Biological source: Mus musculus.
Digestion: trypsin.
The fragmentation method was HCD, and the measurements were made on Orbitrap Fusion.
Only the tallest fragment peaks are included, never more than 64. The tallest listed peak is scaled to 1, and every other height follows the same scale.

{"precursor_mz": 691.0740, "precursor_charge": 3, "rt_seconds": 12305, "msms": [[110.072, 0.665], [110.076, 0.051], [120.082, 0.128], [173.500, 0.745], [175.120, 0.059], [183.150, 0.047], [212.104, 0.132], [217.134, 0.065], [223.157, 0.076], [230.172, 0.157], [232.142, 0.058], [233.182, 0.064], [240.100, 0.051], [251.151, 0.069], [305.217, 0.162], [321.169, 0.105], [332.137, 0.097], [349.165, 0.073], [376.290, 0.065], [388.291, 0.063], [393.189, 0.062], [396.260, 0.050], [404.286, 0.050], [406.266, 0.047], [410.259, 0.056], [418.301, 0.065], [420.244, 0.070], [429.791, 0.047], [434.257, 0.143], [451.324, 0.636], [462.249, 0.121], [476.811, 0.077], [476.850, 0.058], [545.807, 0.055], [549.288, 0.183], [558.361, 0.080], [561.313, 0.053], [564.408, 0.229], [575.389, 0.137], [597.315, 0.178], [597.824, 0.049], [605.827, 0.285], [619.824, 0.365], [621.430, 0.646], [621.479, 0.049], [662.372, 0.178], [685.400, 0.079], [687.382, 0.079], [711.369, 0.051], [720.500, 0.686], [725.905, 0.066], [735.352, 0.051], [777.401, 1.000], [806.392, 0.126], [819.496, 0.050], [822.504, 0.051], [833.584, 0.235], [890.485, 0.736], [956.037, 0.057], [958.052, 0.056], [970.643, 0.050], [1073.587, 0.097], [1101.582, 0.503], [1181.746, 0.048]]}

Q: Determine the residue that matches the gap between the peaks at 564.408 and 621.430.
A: Peak-to-peak difference 57.022; matches glycine (G), residue mass 57.021.

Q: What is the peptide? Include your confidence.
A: (+304.21)-EDLDLPNHLVGLK(+304.21) 0.99

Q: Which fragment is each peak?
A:
777.401	b4
890.485	b5
720.500	y4
110.072	Imm-H
621.430	y3
451.324	y1
1101.582	b7
619.824	b8 2+
833.584	y5
564.408	y2
549.288	b2
662.372	b3
305.217	whole tag
434.257	b1
212.104	int PN
462.249	int LPNH
1073.587	a7
685.400	precursor-NH3 3+
223.157	int HL-CO
349.165	int PNH
251.151	int HL
725.905	b10 2+
970.643	y6
1181.746	y8
406.266	a1

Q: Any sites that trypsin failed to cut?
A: No missed cleavages.

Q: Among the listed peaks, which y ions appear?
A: y1, y2, y3, y4, y5, y6 and y8.

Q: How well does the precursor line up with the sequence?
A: The theoretical value, m/z 691.0730, yields a relative error of +1.5 ppm.